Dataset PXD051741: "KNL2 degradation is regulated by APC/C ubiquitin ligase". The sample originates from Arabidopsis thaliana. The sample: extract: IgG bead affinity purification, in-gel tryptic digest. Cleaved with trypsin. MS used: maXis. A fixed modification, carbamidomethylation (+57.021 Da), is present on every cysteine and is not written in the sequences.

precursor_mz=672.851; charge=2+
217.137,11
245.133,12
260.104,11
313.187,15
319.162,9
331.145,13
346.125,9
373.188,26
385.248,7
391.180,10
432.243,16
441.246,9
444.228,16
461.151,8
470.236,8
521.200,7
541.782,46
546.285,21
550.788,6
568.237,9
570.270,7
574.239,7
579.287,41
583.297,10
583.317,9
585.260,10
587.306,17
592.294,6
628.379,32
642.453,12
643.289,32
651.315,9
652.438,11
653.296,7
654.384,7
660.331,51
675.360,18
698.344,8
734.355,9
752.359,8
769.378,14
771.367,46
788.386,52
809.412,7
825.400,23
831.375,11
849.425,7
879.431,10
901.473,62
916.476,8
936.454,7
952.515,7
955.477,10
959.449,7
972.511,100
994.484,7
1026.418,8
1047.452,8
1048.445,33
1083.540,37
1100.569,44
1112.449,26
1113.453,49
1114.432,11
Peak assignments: 319.162 y3 +DGK, 432.243 y4 +L, 546.285 y5 +N, 660.331 y6 +N, 788.386 y7 +Q, 901.473 y8 +L, 972.511 y9 +A, 1100.569 y10 +Q, 550.788 y10++, 245.133 b2 +IM, 373.188 b3 +Q, 444.228 b4 +A, 771.367 y7-NH3, 955.477 y9-NH3, 1083.540 y10-NH3, 541.782 y10-H2O++, 217.137 a2, 260.104 int(MQ), 313.187 int(QAL), 331.145 int(MQA), 441.246 int(QALQ), 470.236 int(LQNN)
Shortlist:
  IMQALQNNLDGK, 0.99
Modified residues: none; Chemical formula: C56H97N17O19S; Share of listed intensity explained: 53%; Backbone bonds with an ion: 8 of 11; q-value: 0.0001; Stretches of unproven order: I1-M2, D10-K12